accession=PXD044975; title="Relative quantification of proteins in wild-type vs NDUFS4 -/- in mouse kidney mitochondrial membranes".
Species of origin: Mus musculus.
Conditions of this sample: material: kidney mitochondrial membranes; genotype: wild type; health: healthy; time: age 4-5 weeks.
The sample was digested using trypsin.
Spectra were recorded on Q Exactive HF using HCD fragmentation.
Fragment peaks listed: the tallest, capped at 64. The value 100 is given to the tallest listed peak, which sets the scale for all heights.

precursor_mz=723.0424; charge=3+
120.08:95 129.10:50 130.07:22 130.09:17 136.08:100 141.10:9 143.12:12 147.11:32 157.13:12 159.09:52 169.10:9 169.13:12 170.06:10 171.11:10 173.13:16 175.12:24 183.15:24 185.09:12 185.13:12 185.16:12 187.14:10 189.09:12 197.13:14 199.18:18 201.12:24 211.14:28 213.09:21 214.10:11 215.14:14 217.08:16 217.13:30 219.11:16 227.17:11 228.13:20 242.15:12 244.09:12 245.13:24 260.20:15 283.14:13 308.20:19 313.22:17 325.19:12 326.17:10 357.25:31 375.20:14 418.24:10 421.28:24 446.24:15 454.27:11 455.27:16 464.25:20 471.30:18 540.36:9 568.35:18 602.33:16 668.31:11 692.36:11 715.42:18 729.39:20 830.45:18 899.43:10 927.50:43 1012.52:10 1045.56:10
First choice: FPPLISINENDPDLMNPIK
How sure: high
Alternative assignments: none in contention
Formula: C98H155N23O30S | Theoretical neutral mass: 2166.1031 Da | Cleavages seen: 11 of 18 | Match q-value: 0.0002 | Measured neutral mass: 2166.105 Da | Residues the ladder does not order: F1-P2, P3-L4, S6-D11
Peak assignments:
120.08 imm F
129.10 y1-H2O+
927.50 y8+
147.11 y1+
357.25 y3+
217.13 a2+
421.28 internal PPLI
245.13 b2+
464.25 y8++
308.20 internal PPL
715.42 y6+
471.30 y4+
568.35 b5+
830.45 y7+
130.09 y1-NH3+
602.33 y5+
455.27 b4+
260.20 y2+
325.19 internal NPI
668.31 internal PDLMNP
326.17 internal PDL
540.36 a5+